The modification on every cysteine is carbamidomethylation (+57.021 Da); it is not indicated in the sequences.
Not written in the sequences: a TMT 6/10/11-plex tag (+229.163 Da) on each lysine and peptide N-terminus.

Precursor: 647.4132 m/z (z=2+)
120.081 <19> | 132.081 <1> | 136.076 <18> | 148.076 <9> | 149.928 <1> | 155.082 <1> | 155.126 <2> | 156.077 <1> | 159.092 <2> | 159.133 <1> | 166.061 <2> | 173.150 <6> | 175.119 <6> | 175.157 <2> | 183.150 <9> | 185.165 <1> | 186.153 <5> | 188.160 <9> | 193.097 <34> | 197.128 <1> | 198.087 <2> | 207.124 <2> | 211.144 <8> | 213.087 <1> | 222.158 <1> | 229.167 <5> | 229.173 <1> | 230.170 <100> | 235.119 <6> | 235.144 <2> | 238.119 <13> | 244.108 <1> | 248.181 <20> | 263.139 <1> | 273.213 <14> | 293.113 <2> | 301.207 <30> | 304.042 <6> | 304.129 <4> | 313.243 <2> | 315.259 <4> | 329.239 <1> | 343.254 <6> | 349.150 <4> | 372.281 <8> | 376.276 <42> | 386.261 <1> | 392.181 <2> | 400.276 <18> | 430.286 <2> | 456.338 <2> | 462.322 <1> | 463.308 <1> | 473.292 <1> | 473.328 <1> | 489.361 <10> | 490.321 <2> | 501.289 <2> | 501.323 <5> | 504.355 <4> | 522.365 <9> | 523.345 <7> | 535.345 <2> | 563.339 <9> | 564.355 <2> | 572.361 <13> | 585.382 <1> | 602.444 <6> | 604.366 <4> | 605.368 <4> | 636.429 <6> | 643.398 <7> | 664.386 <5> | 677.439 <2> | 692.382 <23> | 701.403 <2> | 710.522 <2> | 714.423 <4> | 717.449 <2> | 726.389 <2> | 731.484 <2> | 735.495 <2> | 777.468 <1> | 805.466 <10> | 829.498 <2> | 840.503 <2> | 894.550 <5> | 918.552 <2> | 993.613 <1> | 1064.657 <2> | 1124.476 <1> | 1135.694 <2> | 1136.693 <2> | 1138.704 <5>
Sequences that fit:
- AVYELLK: confident
PTMs: only the fixed ones
Chemical formula: C56[13C]8H106N10[15N]2O15
Precursor mass error: +0.7 ppm
Explained intensity: 49%
Bond coverage: 6 of 6
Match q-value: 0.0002
Stretches of unproven order: none
Fragment assignments: 376.276 is y1, 489.361 is y2, 602.444 is y3, 731.484 is y4, 894.550 is y5, 993.613 is y6, 301.207 is b1, 400.276 is b2, 563.339 is b3, 692.382 is b4, 805.466 is b5, 918.552 is b6, 273.213 is a1, 372.281 is a2, 535.345 is a3, 664.386 is a4, 777.468 is a5, 392.181 is int(VYE), 136.076 is imm(Y), 230.170 is whole tag

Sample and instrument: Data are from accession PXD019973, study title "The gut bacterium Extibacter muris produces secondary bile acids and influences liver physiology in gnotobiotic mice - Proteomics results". The sample originates from Mus musculus. Experimental condition: material: liver. Proteins were cut into peptides with trypsin. The peptides were measured on Q Exactive HF.